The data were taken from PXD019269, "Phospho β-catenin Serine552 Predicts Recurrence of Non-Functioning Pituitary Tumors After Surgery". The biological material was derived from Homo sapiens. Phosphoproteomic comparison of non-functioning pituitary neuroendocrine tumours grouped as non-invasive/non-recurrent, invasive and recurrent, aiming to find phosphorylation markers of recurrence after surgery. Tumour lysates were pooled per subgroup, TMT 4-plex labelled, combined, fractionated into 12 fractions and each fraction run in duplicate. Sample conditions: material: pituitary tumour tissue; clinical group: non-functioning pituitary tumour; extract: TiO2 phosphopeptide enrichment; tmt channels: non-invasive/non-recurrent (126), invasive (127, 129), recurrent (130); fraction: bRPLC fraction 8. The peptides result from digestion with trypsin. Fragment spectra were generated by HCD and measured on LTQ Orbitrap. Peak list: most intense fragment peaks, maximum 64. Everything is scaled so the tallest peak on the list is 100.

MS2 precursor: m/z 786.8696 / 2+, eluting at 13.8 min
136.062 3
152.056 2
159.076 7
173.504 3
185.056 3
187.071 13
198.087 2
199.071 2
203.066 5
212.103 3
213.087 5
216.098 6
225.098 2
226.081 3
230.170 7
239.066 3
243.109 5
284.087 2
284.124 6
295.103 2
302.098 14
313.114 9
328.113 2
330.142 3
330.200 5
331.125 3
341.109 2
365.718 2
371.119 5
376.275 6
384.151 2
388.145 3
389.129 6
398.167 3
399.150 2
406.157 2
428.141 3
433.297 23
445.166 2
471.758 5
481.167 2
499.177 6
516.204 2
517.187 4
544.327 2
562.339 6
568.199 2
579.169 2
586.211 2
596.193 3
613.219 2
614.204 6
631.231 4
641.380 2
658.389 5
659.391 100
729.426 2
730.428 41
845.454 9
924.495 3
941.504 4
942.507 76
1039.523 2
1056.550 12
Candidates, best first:
1) DADSQNPDAPEGK[TMT6plex]	high
Mods: a TMT 6/10/11-plex tag on K13; Elemental formula: C61[13C]4H102N17[15N]O27; Mass error: -1.3 ppm; Matched intensity: 86%; Bond coverage: 11 of 12; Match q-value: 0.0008; Residues whose order the peaks leave open: D1-A2
Peak identities: 159.08 -> a2, 185.06 -> int. DS-H2O, 187.07 -> b2, 198.09 -> int. SQ-H2O, 203.07 -> int. DS, 212.10 -> int. NP, 213.09 -> int. PD, 216.10 -> int. SQ, 230.17 -> cleaved tag, 243.11 -> int. QN, 284.09 -> b3-H2O, 284.12 -> int. PDA, 302.10 -> b3, 313.11 -> int. DSQ-H2O, 330.14 -> int. SQN, 331.13 -> int. DSQ, 371.12 -> b4-H2O, 376.28 -> y1, 389.13 -> b4, 398.17 -> int. NPDA, 433.30 -> y2, 445.17 -> int. DSQN, 471.76 -> y7++, 499.18 -> b5-H2O, 517.19 -> b5, 544.33 -> y3-H2O, 562.34 -> y3, 613.22 -> b6-H2O, 614.20 -> b6-NH3, 631.23 -> b6, 641.38 -> y4-H2O, 659.39 -> y4, 730.43 -> y5, 845.45 -> y6, 924.50 -> y7-H2O, 942.51 -> y7, 1039.52 -> y8-NH3, 1056.55 -> y8